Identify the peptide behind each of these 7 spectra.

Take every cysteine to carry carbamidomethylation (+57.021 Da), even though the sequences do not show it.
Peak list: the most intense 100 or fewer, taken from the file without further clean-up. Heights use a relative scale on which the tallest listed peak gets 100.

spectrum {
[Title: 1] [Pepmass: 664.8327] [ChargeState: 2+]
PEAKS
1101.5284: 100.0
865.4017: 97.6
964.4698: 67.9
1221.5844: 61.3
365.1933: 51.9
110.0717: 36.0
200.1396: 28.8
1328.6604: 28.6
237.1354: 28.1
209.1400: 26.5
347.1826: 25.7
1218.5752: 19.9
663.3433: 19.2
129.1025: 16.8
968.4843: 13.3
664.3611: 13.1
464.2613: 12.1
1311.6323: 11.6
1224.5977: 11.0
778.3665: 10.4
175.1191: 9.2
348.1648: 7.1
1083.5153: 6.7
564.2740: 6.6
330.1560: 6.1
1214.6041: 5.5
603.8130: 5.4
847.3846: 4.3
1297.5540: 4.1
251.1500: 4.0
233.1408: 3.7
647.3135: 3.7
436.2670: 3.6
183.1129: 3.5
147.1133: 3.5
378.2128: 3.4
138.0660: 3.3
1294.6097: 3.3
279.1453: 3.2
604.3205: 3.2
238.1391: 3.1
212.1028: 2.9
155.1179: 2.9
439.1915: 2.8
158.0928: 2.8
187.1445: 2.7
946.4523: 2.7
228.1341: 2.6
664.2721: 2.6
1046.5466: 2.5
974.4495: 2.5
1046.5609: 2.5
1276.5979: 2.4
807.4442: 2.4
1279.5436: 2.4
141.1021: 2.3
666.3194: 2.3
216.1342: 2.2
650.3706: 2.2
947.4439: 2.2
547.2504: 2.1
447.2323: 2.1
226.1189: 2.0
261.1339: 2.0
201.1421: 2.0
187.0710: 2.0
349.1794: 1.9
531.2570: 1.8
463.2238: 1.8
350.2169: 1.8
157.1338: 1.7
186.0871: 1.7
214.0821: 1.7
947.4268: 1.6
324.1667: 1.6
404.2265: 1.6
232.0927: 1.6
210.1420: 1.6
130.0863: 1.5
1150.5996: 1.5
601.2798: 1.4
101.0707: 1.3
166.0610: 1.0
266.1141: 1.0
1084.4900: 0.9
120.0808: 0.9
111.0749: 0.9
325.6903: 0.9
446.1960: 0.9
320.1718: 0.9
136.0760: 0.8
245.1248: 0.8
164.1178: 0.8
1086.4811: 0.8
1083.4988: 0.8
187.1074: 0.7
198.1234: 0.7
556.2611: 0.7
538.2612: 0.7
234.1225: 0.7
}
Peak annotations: y1 +R = 175.1191, y3 +SS = 349.1794, y4 +N = 463.2238, y5 +T = 564.2740, y7 +DV = 778.3665, y8 +S = 865.4017, y9 +V = 964.4698, y10 +H = 1101.5284, y11 +I = 1214.6041, b2 +NI = 228.1341, b3 +H = 365.1933, b4 +V = 464.2613, y1-17 = 158.0928, y2-17 = 245.1248, y4-17 = 446.1960, y5-17 = 547.2504, y8-18 = 847.3846, y9-18 = 946.4523, y9-17 = 947.4439, y10-18 = 1083.5153, b3-18 = 347.1826, b3-17 = 348.1648, b4-17 = 447.2323, a2 = 200.1396, a4 = 436.2670, prec = 1328.6604, internal VS = 187.1074, internal HV-28 = 209.1400, internal HV = 237.1354, internal IH = 251.1500, internal HVS = 324.1667, internal IHV = 350.2169, internal HVSD = 439.1915, immonium H = 110.0717, immonium H+i = 111.0749, a2+i = 201.1421, internal HV-28+i = 210.1420, internal HV+i = 238.1391
Proposed peptides:
1. NIHVSDVTNSSR | very strong, 99%
Molecular formula: C53H89N19O21; Calculated mass: 1327.6480 Da; Order not shown by the fragments: D6-V7

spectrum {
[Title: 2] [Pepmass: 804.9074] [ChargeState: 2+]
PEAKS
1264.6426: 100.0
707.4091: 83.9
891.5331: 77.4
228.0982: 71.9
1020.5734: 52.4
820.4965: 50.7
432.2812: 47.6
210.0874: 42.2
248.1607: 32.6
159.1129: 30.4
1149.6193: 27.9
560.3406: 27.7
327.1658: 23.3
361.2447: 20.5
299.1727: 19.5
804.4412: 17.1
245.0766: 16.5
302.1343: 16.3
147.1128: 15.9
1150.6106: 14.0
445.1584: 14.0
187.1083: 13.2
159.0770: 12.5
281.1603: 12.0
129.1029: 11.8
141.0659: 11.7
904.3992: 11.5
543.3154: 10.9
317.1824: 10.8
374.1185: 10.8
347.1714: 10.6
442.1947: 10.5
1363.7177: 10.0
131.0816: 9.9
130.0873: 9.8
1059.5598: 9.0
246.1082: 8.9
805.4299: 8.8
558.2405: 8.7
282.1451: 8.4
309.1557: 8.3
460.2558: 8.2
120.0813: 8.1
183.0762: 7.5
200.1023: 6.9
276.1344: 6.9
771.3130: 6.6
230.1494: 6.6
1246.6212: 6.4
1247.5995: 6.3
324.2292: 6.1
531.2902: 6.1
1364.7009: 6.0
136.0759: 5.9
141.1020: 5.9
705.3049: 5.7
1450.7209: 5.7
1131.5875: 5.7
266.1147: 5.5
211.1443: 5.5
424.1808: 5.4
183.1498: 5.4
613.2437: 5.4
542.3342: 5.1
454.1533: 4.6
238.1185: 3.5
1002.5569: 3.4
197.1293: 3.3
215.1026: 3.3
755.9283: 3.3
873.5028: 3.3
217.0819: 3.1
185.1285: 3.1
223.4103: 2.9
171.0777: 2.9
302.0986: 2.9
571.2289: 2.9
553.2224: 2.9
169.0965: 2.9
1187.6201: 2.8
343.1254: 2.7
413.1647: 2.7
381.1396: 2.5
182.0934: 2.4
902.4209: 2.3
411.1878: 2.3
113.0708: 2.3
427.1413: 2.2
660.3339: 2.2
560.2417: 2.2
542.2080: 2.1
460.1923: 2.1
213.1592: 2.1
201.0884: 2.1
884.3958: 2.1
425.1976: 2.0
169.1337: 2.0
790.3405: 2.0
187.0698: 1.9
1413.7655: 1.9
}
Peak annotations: y1 +K = 147.1128, y2 +T = 248.1607, y3 +L = 361.2447, y4 +A = 432.2812, y5 +Q = 560.3406, y6 +F = 707.4091, y7 +L = 820.4965, y8 +A = 891.5331, y9 +E = 1020.5734, y10 +E = 1149.6193, y11 +D = 1264.6426, y12 +V = 1363.7177, b2 +GT = 159.0770, b3 +S = 246.1082, b9 = 902.4209, y1-18 = 129.1029, y1-17 = 130.0873, y2-18 = 230.1494, y5-18 = 542.3342, y5-17 = 543.3154, y9-18 = 1002.5569, y11-18 = 1246.6212, b2-18 = 141.0659, b3-18 = 228.0982, b4-18 = 327.1658, b5-18 = 442.1947, b6-18 = 571.2289, b8-18 = 771.3130, b9-18 = 884.3958, a2 = 131.0816, internal SV-28 = 159.1129, internal SV-18 = 169.0965, internal EA-18 = 183.0762, internal AL = 185.1285, internal SV = 187.1083, internal QA = 200.1023, internal EA = 201.0884, internal VD = 215.1026, internal DE-28 = 217.0819, internal DE = 245.0766, internal FQ = 276.1344, internal SVD = 302.1343, internal FQA = 347.1714, internal DEE = 374.1185, internal DEEA = 445.1584, internal ALFQ = 460.2558, immonium F = 120.0813
Proposed peptides:
1. GTSVDEEALFQALTK | very strong, 99%
Molecular formula: C70H113N17O26; Calculated mass: 1607.8043 Da; Order not shown by the fragments: G1-T2

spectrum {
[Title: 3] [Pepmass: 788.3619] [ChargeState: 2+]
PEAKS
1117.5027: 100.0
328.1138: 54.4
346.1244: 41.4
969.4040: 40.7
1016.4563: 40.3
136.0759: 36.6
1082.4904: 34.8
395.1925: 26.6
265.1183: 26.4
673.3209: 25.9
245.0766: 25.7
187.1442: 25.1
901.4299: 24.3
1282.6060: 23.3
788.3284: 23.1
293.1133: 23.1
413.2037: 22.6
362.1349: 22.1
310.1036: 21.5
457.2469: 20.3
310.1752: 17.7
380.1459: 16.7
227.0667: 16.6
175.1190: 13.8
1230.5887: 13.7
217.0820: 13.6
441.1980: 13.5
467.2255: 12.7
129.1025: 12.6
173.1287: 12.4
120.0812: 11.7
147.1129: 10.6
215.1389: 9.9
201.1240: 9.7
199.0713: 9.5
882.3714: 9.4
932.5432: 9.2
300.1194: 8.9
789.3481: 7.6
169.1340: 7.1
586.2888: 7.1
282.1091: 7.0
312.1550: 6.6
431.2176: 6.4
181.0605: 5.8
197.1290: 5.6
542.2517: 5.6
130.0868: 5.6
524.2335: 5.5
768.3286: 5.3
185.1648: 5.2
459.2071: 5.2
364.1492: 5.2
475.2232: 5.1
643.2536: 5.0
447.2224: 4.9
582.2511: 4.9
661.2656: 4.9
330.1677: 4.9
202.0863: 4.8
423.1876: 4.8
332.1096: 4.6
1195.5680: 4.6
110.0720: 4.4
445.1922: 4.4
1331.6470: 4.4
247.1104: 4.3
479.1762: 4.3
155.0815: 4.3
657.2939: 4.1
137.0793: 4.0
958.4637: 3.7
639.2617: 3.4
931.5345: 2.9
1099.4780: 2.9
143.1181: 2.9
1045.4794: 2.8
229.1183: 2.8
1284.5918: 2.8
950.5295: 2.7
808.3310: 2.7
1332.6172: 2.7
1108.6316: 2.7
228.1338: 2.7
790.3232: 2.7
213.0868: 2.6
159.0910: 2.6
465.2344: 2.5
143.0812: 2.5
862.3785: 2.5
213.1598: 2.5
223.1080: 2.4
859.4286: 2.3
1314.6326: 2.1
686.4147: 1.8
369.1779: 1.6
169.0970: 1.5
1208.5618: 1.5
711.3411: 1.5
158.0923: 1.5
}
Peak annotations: y1 +K = 147.1129, y2 +Y = 310.1752, y3 +F = 457.2469, y4 +E = 586.2888, y5 +S = 673.3209, y7 +ID = 901.4299, y8 +D = 1016.4563, y9 +T = 1117.5027, y10 +I = 1230.5887, y11 +T = 1331.6470, b2 +ED = 245.0766, b3 +T = 346.1244, b4 +I = 459.2071, y1-18 = 129.1025, y1-17 = 130.0868, b2-18 = 227.0667, b3-18 = 328.1138, b4-18 = 441.1980, b5-18 = 542.2517, a2 = 217.0820, internal TI-28 = 187.1442, internal TI-18 = 197.1290, internal DI-28 = 201.1240, internal TI = 215.1389, internal DI = 229.1183, internal DTI-18 = 312.1550, internal DTI = 330.1677, internal DSE = 332.1096, internal SEF = 364.1492, internal TDID = 445.1922, internal DSEF = 479.1762, immonium F = 120.0812, immonium Y = 136.0759, immonium Y+i = 137.0793
Proposed peptides:
1. EDTITDIDSEFYK | strong, 90%
Molecular formula: C69H102N14O28; Calculated mass: 1574.6988 Da; Order not shown by the fragments: E1-D2, I7-D8

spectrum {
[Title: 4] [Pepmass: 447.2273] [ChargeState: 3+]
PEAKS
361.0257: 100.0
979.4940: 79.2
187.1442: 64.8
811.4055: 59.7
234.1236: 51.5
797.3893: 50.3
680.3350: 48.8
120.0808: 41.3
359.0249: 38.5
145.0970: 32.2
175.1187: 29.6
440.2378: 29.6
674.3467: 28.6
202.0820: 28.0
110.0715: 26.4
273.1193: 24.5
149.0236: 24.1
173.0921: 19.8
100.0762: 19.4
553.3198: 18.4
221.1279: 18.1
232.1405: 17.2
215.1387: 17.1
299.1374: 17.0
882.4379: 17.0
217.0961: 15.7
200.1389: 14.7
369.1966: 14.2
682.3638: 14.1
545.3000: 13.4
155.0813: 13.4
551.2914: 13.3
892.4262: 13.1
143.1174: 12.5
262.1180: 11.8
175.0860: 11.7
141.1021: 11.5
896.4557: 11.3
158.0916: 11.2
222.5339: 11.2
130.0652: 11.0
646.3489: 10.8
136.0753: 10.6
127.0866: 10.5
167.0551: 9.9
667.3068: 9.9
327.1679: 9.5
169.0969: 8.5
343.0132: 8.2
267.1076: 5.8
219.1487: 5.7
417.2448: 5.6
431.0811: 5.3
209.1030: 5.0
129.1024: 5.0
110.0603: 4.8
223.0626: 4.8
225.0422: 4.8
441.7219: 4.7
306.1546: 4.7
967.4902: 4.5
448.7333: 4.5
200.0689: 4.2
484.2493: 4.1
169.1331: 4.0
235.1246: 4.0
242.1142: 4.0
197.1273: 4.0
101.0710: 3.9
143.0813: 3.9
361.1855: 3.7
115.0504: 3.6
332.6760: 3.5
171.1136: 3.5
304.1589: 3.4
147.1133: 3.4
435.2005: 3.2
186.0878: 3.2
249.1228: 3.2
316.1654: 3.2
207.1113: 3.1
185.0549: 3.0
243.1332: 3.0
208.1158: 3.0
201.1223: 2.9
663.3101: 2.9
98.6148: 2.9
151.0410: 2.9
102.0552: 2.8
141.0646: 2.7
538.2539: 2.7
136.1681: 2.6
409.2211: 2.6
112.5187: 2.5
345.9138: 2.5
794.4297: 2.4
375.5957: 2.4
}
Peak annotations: y1 +R = 175.1187, y2 +E = 304.1589, y3 +I = 417.2448, y4 +Q = 545.3000, y5 +E = 674.3467, y6 +H = 811.4055, y7 +A = 882.4379, y7^2 = 441.7219, y8 +P = 979.4940, y8^3 = 327.1679, b2 +NF = 262.1180, b3 +V = 361.1855, y1-17 = 158.0916, a2 = 234.1236, internal PAH = 306.1546, internal PAHE = 435.2005, immonium Q = 101.0710, immonium E = 102.0552, immonium H = 110.0715, immonium F = 120.0808, a2+i = 235.1246
Proposed peptides:
1. NFVPAHEQIER | strong, 90%
Molecular formula: C59H90N18O18; Calculated mass: 1338.6680 Da; Order not shown by the fragments: N1-F2

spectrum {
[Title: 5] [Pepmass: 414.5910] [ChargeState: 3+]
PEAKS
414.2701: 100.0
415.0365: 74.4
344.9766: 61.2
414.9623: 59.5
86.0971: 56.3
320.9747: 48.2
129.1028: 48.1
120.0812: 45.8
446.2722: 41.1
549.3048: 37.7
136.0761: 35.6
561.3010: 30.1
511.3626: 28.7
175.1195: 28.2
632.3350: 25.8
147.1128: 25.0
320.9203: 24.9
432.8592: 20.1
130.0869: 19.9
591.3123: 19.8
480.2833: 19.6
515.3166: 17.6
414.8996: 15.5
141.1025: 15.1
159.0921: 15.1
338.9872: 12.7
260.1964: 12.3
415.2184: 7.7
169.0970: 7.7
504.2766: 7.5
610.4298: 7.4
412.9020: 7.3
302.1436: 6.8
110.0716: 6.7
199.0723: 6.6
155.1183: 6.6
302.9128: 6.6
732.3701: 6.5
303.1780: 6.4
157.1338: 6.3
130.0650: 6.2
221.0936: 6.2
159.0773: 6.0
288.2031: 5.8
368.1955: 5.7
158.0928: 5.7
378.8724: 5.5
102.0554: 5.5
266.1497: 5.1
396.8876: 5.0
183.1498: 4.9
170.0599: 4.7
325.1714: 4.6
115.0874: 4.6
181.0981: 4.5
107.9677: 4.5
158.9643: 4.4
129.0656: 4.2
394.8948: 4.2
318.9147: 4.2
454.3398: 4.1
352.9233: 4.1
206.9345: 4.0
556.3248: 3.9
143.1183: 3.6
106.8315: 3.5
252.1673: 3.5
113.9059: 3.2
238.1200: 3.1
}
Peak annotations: y1 +R = 175.1195, y2 +L = 288.2031, y4 +GT = 446.2722, y5 +D = 561.3010, y6 +A = 632.3350, b4 = 454.3398, b5 +G = 511.3626, b6 +V = 610.4298, y1-17 = 158.0928, immonium L/I = 86.0971
Proposed peptides:
1. KLIVGVADGTLR | very strong, 99%
Molecular formula: C55H100N16O16; Calculated mass: 1240.7503 Da; Order not shown by the fragments: K1-V4, G9-T10

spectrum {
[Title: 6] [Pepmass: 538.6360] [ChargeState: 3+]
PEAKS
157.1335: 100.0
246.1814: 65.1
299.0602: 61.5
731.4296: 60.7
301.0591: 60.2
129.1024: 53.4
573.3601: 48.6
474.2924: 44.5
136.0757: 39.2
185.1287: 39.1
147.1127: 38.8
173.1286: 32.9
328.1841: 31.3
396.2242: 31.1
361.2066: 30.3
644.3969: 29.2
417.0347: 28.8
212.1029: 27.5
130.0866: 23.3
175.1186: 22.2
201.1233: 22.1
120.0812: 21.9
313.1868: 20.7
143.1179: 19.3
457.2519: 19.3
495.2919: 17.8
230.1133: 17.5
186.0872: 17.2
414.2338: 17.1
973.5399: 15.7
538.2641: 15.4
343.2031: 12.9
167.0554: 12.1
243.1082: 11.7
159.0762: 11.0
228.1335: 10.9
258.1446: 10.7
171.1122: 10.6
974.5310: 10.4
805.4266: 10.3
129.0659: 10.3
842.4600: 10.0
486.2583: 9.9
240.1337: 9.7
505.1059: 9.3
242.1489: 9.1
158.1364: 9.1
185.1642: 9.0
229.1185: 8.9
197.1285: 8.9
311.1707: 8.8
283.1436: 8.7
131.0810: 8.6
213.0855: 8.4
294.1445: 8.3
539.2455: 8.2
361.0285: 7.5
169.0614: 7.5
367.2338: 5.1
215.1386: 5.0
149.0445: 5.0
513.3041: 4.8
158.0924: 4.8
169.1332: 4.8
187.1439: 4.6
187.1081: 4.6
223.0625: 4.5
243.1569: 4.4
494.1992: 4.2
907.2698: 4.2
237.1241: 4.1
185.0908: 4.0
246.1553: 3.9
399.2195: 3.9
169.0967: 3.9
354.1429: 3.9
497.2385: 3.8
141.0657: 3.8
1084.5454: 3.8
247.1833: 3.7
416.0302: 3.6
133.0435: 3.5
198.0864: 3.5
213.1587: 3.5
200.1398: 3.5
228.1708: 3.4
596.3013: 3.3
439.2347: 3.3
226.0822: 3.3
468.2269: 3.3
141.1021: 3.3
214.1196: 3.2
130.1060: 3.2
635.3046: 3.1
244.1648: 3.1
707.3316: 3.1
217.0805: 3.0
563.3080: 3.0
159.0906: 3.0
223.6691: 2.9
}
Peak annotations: y1 +K = 147.1127, y2 +V = 246.1814, y3 +D = 361.2066, y4 +L = 474.2924, y5 +V = 573.3601, y6 +A = 644.3969, y7 +S = 731.4296, y10 +GGQ = 973.5399, b2 +AI = 185.1287, b3 +Q = 313.1868, b4 +T = 414.2338, b5 +V = 513.3041, y1-18 = 129.1024, y1-17 = 130.0866, y2-18 = 228.1708, y8-17 = 842.4600, b4-18 = 396.2242, b5-18 = 495.2919, a2 = 157.1335, internal SA-28 = 131.0810, internal SA-18 = 141.0657, internal AV-28 = 143.1179, internal QG-28 = 158.0924, internal SA = 159.0762, internal AV = 171.1122, internal TV-28 = 173.1286, internal VL-28 = 185.1642, internal QG = 186.0872, internal VQ-28 = 200.1398, internal TV = 201.1233, internal QT-18 = 212.1029, internal VL = 213.1587, internal VQ = 228.1335, internal LD = 229.1185, internal QT = 230.1133, internal SAV-18 = 240.1337, internal IQ = 242.1489, internal QGG = 243.1082, internal SAV = 258.1446, internal VLD = 328.1841, y1-18+i = 130.1060, a2+i = 158.1364, y2+i = 247.1833
Proposed peptides:
1. AIQTVQGGQSAVLDVK | very strong, 99%
Molecular formula: C69H120N20O24; Calculated mass: 1612.8784 Da; Order not shown by the fragments: A1-I2, G7-Q9

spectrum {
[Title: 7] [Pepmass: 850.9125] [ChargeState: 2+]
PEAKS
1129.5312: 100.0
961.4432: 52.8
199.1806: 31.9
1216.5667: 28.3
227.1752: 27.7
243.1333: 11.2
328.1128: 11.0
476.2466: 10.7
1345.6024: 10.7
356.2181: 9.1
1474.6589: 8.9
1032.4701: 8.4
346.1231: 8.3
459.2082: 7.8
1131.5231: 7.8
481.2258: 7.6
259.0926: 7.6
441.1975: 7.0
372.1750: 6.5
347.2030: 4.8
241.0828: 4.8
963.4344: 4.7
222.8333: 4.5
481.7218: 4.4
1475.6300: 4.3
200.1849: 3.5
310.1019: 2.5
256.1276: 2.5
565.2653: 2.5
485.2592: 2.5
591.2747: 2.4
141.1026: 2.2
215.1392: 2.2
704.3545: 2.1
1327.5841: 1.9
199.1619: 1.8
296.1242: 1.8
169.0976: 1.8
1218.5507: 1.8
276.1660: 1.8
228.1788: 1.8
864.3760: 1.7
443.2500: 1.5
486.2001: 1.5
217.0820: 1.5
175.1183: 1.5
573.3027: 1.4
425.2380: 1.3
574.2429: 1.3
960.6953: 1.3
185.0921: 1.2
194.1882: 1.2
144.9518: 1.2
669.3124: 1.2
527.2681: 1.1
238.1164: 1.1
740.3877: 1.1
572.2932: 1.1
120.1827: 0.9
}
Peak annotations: y1 +R = 175.1183, y2 +T = 276.1660, y3 +A = 347.2030, y4 +E = 476.2466, y5 +D = 591.2747, y6 +L = 704.3545, y7 +C = 864.3760, y8 +P = 961.4432, y8^2 = 481.2258, y9 +A = 1032.4701, y10 +P = 1129.5312, y10^2 = 565.2653, y11 +S = 1216.5667, y12 +E = 1345.6024, y13 +E = 1474.6589, b2 +IL = 227.1752, b3 +E = 356.2181, b4 +E = 485.2592, b5 +S = 572.2932, b7 +PA = 740.3877, y5-17 = 574.2429, y12-18 = 1327.5841, a2 = 199.1806, internal PA-28 = 141.1026, internal PA = 169.0976, internal SP = 185.0921, internal LE-28 = 215.1392, internal ES = 217.0820, internal SPA-18 = 238.1164, internal EE-18 = 241.0828, internal LE = 243.1333, internal SPA = 256.1276, internal EE = 259.0926, internal EES-18 = 328.1128, internal EES = 346.1231, internal LEE = 372.1750, internal LEES = 459.2082, internal PCLD = 486.2001, a2+i = 200.1849, b2+i = 228.1788
Proposed peptides:
1. ILEESPAPCLDEATR | very strong, 99%
Molecular formula: C71H117N19O27S; Calculated mass: 1699.8087 Da; Order not shown by the fragments: none

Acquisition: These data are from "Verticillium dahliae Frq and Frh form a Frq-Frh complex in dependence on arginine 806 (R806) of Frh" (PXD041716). Biological source: Verticillium dahliae JR2. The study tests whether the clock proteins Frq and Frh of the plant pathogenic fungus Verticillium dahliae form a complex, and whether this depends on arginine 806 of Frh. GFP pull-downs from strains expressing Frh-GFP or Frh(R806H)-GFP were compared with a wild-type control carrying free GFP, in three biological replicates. Proteins were proteolysed with trypsin. Acquisition was done on Q Exactive HF. Fragment peaks have been charge-reduced to 1+ wherever their charge could be determined.